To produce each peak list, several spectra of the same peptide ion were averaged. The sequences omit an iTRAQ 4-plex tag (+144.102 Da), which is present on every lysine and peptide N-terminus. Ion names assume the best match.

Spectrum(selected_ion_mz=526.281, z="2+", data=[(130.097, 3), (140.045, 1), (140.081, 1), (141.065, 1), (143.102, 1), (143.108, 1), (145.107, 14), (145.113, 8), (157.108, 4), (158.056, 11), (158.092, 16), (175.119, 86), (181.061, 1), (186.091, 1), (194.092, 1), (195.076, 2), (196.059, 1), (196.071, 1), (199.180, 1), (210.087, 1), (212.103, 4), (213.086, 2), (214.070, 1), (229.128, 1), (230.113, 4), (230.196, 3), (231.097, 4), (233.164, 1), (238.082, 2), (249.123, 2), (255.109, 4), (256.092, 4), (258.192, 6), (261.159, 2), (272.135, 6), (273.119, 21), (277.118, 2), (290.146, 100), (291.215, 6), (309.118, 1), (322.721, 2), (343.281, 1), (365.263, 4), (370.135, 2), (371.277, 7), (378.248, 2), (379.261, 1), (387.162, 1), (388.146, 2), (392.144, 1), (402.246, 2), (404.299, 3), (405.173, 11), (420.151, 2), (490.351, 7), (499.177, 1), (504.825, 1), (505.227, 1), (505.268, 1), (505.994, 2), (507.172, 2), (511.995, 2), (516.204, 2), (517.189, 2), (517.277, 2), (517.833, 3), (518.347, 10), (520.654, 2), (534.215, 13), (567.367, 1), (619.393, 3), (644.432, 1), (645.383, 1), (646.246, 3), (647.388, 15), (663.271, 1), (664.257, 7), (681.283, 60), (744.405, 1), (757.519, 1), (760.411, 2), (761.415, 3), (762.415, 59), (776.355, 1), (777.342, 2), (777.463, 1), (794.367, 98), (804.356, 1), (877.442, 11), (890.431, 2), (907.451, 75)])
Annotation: 175.12 -> y1 +R | 290.15 -> y2 +D | 405.17 -> y3 +D | 534.22 -> y4 +E | 681.28 -> y5 +F | 794.37 -> y6 +I | 258.19 -> b1 +I | 371.28 -> b2 +I | 518.35 -> b3 +F | 647.39 -> b4 +E | 762.42 -> b5 +D | 877.44 -> b6 +D | 157.11 -> y1-18 | 158.09 -> y1-17 | 272.14 -> y2-18 | 273.12 -> y2-17 | 387.16 -> y3-18 | 388.15 -> y3-17 | 516.20 -> y4-18 | 517.19 -> y4-17 | 663.27 -> y5-18 | 664.26 -> y5-17 | 776.36 -> y6-18 | 777.34 -> y6-17 | 744.41 -> b5-18 | 230.20 -> a1 | 343.28 -> a2 | 490.35 -> a3 | 619.39 -> a4 | 517.28 -> parent-18^2 | 233.16 -> int IF-28 | 249.12 -> int FE-28 | 261.16 -> int IF | 277.12 -> int FE | 392.14 -> int FED | 505.23 -> int IFED | 507.17 -> int FEDD | 145.11 -> intact tag
Assignment: IIFEDDR
Est. probability: 0.99
Formula: C44[13C]3H74N11[15N]O15; Calculated monoisotopic mass: 1050.5468 Da; Matched intensity: 75%

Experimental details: The analysed material came from Plasmodium falciparum. Tandem mass spectra were obtained by HCD.